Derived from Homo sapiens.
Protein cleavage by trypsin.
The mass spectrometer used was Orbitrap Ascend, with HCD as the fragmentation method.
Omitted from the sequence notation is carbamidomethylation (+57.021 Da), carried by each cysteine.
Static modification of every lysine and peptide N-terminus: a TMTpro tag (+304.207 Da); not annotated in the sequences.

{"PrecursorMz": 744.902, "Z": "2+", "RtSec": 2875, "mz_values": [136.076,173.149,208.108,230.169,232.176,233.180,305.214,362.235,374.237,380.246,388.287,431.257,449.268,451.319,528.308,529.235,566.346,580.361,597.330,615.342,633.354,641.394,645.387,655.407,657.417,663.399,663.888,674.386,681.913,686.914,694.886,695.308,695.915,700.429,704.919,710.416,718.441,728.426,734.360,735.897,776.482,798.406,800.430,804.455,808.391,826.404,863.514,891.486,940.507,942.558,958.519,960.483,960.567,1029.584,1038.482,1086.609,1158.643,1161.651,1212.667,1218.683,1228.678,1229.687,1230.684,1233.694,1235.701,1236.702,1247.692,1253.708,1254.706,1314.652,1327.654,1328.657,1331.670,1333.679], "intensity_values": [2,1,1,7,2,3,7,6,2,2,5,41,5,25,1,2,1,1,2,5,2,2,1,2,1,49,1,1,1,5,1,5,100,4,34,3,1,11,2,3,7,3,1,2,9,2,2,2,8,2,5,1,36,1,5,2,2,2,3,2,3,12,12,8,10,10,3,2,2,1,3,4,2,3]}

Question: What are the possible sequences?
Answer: GS(+79.97)PSLPDK (99%)

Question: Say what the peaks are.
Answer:
y1: 451.319
y2: 566.346
y3: 663.399
y4: 776.482
y5: 863.514
y6: 960.567
b1: 362.235
b2: 529.235
b5: 826.404
b7: 1038.482
y3-H2O: 645.387
y6-H2O: 942.558
y7-H3PO4: 1029.584
b2-H3PO4: 431.257
b3-H3PO4: 528.308
b4-H3PO4: 615.342
b4-H2O: 695.308
b5-H3PO4: 728.426
b5-H2O: 808.391
b7-H3PO4: 940.507
a5: 798.406
parent-H3PO4++: 695.915
parent-H2O++: 735.897
tag ion: 305.214

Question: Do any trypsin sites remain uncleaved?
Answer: Zero.